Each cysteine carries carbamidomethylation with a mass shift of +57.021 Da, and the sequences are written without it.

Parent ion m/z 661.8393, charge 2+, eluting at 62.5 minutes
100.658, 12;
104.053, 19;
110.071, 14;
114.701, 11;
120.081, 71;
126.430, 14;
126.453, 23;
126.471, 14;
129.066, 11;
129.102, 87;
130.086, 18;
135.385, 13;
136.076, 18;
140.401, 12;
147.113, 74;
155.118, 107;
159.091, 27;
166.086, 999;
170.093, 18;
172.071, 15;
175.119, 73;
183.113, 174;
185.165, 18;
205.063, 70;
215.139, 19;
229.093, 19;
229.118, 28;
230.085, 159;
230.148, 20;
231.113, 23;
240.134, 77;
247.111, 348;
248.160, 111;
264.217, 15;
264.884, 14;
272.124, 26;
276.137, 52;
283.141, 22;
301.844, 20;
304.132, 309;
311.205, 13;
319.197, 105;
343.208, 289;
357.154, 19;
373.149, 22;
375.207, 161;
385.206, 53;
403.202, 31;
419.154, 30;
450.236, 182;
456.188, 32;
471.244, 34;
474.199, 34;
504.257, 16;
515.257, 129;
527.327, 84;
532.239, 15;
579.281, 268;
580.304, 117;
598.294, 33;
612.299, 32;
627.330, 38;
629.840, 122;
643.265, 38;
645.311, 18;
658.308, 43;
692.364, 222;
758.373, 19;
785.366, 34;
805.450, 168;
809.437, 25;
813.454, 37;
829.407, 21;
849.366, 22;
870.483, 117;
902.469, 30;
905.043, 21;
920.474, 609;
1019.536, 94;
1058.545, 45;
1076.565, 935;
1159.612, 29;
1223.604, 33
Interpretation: VM(ox)GVDLIEMATK, almost certain, 99%
PTMs: oxidation on M2
Theoretical neutral mass: 1321.6622 Da
Precursor error: +1.4 ppm
Share of listed intensity explained: 62%
Cleavages seen: 11 of 11
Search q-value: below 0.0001
Taxon: Sordaria macrospora
Measured neutral mass: 1321.664 Da
Order taken from the database: none
Peak identities:
mz,ion
104.05,immonium M
129.10,y1-H2O
130.09,y1-NH3
147.11,y1
183.11,b2-CH4SO
205.06,internal M(ox)G
229.12,internal DL
230.15,y2-H2O
240.13,b3-CH4SO
247.11,b2
248.16,y2
272.12,internal GVD
276.14,a3
304.13,b3
319.20,y3
375.21,a4
385.21,internal GVDL
403.20,b4
450.24,y4
471.24,internal DLIE
579.28,y5
580.30,y11-CH4SO^2
612.30,y11^2
629.84,precursor-CH4SO^2
692.36,y6
805.45,y7
809.44,b8-CH4SO
902.47,y8-H2O
920.47,y8
1019.54,y9
1058.55,y10-H2O
1076.57,y10
1223.60,y11

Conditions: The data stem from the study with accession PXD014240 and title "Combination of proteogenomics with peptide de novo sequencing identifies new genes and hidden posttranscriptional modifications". The sample is from Sordaria macrospora. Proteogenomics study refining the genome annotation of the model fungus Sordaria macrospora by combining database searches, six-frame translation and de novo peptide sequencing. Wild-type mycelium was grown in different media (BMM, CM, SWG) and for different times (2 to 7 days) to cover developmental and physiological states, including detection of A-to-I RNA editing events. Experimental condition: strain: R19027 (wild type); genotype: wild type; genome: PRJNA391581; material: mycelium; time: 7 days; medium: BMM liquid medium; method: trypsin digestion, pH 8. Peptides were generated by digestion with trypsin.